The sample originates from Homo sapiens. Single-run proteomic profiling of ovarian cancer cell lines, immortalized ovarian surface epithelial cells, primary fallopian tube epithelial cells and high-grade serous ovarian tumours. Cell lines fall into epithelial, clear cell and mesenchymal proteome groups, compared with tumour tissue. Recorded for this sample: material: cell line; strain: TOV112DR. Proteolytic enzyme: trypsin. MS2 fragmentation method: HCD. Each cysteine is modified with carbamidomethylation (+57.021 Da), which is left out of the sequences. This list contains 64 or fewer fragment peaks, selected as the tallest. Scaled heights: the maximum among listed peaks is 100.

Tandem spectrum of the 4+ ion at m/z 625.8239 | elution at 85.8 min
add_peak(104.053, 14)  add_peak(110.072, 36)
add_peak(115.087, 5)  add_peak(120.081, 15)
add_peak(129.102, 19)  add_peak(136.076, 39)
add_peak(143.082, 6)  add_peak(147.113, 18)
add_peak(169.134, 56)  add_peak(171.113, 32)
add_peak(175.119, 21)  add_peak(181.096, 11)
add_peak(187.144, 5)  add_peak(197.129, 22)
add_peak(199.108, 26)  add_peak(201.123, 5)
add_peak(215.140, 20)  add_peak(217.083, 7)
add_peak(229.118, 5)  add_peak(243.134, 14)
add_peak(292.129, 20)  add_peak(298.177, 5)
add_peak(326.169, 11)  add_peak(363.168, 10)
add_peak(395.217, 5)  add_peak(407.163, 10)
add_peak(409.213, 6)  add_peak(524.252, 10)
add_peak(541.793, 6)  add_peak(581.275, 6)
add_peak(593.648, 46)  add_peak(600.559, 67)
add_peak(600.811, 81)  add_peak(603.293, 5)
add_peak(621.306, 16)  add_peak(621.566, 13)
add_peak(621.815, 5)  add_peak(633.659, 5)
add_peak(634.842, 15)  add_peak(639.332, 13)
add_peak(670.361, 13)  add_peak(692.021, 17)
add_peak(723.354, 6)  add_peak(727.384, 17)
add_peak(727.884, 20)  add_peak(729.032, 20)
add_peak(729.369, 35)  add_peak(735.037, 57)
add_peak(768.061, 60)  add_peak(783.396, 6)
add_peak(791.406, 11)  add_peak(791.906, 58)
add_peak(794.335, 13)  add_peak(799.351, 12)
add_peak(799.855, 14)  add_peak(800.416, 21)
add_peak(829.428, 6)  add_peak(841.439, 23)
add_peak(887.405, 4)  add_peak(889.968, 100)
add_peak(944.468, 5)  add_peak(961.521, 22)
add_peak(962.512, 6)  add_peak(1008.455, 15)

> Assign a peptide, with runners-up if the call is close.
TPVEASHPVENASVPRPSSHFVR
Reliability: 99%
Also possible: n/a

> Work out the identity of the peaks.
110.072 → imm H
120.081 → imm F
169.134 → int(PV-CO)
171.113 → a2
175.119 → y1
181.096 → b2-H2O
197.129 → int(PV)
199.108 → b2
201.123 → int(VE-CO)
229.118 → int(VE)
298.177 → b3
326.169 → int(PVE)
409.213 → b4-H2O
524.252 → b10²⁺
541.793 → y9²⁺
581.275 → b11²⁺
593.648 → y16³⁺
600.559 → y22⁴⁺
600.811 → y22⁴⁺ M+1
621.566 → prec-NH3⁴⁺
621.815 → prec-NH3⁴⁺ M+1
634.842 → y11²⁺
639.332 → y17³⁺
670.361 → y12²⁺
692.021 → y19³⁺
727.384 → y13²⁺
727.884 → y13²⁺ M+1
735.037 → y20³⁺
768.061 → y21³⁺
783.396 → y14-NH3²⁺
791.906 → y14²⁺
800.416 → y22³⁺
829.428 → y7
841.439 → y15²⁺
889.968 → y16²⁺